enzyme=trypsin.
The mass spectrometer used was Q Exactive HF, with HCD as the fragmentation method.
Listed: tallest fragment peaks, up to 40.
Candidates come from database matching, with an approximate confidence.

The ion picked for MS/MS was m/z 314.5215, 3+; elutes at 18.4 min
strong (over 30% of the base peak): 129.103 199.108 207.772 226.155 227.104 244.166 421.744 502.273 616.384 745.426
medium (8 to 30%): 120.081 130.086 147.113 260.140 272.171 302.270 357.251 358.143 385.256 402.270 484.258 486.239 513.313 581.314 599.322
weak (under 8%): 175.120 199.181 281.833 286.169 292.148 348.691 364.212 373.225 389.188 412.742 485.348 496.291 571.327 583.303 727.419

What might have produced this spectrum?
  VPEMKLPK	very strong, 99%

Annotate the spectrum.
- y2, 244.166
- y7²⁺, 421.744
- y1-H2O, 129.103
- y5, 616.384
- y6, 745.426
- int(EMKL), 502.273
- y2-H2O, 226.155
- y1, 147.113
- int(PEMKL), 599.322
- y3, 357.251
- int(PEMK), 486.239
- int(PEM), 358.143
- y1-NH3, 130.086
- int(MKL), 373.225
- int(EMK), 389.188
- y7-H2O²⁺, 412.742
- y6-H2O, 727.419
- y6-H2O²⁺, 364.212
- y4, 485.348

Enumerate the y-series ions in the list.
y1, y2, y3, y4, y5, y6 and y7.

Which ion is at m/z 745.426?
The signal at m/z 745.426 corresponds to y6, namely the last 6 residues (EMKLPK), charge 1+.

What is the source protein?
Periaxin (PRX, Q9BXM0), residues 582 to 589.

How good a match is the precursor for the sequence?
Against the calculated m/z of 314.5211, the error is +1.2 ppm.